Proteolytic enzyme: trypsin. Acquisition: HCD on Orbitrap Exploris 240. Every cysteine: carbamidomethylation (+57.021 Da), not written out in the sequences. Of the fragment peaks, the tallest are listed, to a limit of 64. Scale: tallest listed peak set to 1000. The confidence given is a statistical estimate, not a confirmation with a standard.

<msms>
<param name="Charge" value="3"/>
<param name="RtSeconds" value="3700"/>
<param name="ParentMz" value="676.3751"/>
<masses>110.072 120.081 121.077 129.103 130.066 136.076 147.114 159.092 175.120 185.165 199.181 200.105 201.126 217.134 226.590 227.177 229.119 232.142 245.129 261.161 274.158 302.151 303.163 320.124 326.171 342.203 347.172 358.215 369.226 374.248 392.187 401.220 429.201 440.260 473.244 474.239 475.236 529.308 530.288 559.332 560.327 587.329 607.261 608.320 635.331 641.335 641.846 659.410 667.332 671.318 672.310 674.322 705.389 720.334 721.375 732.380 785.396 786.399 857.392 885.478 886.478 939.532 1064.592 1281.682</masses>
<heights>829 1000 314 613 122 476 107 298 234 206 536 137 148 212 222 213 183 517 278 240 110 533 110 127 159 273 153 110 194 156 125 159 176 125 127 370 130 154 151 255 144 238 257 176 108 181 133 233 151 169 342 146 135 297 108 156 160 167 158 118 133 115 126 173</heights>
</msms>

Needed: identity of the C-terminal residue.
Residue: arginine (R).

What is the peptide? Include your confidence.
* LLDYIKPTLIHIMEN(+0.98)GR (prob. 99%)

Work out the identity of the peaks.
H immonium: 110.072
Y immonium: 136.076
y1: 175.120
a2: 199.181
b2: 227.177
y2: 232.142
b3: 342.203
y3: 347.172
y7++: 429.201
b9++: 529.308
y5: 607.261
y11++: 641.335
y12++: 705.389
y6: 720.334
y7: 857.392
y11: 1281.682

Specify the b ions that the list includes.
b2, b3 and b9.

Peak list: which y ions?
y1, y2, y3, y5, y6, y7, y11 and y12.